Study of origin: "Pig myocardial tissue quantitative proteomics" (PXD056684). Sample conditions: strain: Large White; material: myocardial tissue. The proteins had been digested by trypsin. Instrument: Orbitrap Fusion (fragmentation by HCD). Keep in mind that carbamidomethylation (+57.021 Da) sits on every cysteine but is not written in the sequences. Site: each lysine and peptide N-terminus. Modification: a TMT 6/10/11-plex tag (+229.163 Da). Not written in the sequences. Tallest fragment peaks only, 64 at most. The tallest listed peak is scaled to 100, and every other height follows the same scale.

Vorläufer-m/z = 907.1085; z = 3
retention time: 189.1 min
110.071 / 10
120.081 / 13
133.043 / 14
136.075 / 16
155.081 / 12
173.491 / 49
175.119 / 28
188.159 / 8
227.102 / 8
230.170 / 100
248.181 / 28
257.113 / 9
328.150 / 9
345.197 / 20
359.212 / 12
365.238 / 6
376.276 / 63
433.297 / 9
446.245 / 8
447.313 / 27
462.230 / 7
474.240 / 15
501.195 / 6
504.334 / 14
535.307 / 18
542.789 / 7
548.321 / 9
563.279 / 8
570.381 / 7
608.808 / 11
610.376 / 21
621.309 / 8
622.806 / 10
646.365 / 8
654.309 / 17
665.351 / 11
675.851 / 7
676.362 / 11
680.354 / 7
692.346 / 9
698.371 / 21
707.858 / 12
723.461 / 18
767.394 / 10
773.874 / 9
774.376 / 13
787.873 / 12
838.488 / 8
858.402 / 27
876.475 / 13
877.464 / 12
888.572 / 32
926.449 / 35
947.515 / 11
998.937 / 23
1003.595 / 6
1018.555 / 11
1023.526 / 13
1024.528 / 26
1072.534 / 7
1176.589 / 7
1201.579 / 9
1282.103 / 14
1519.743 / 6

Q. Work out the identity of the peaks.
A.
- y(1) +R, 175.119
- y(4) +SAE, 462.230
- y(5) +T, 563.279
- y(6) +L, 676.362
- y(8) +SL, 876.475
- y(9) +A, 947.515
- y(10) +A, 1018.555
- b(3) +FAS, 535.307
- b(4) +Y, 698.371
- b(5) +C, 858.402
- b(7) +LT, 1072.534
- b(8) +E, 1201.579
- b(4)-H2O, 680.354
- int(TEP), 328.150
- int(PGSGSD), 501.195
- imm. F, 120.081
- imm. C(cam), 133.043
- imm. Y, 136.075
- intact tag, 230.170

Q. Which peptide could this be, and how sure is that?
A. FASYCLTEPGSGSDAASLLTSAER
Estimated confidence: 0.99
Other possibilities: none

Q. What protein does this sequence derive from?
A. Isobutyryl-CoA dehydrogenase, mitochondrial (ACAD8, A0A8D1AWR9), residues 155 to 178.

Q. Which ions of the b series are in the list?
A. b3, b4, b5, b7 and b8.

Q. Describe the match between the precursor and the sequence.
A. With a calculated m/z of 907.1076, the error comes to +1.0 ppm.

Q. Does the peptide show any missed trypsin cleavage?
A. No missed cleavages.